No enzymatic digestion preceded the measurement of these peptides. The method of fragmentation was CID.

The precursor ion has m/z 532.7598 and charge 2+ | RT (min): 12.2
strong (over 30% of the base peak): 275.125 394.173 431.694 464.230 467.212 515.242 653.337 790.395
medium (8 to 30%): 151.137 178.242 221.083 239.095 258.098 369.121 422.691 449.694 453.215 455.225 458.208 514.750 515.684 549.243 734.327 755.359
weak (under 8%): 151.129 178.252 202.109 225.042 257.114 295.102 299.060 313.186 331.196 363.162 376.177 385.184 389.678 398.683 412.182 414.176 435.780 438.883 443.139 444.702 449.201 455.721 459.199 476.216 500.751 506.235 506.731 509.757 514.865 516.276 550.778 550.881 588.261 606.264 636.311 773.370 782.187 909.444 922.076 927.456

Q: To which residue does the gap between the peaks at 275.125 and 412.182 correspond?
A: A residue mass of 137.059, that of histidine (H), matches the observed gap of 137.057.

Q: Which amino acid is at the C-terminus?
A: It is leucine or isoleucine (L/I).

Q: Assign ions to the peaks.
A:
y3	331.196
y5	516.276
y6	653.337
y7	790.395
y8	927.456
y8^2+	464.230
b2	275.125
b3	412.182
b4	549.243
b5	606.264
b6	734.327
b7^2+	431.694
b8^2+	467.212
y3-H2O	313.186
y6-NH3	636.311
y7-NH3	773.370
y8-NH3^2+	455.721
b2-H2O	257.114
b3-H2O	394.173
b7-H2O^2+	422.691
b8-H2O^2+	458.208
int GQQA	385.184

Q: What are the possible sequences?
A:
- HHHHGQQAL - confident

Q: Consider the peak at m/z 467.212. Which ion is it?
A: What appears at m/z 467.212 is b8^2+, namely the first 8 residues (HHHHGQQA), charge 2+.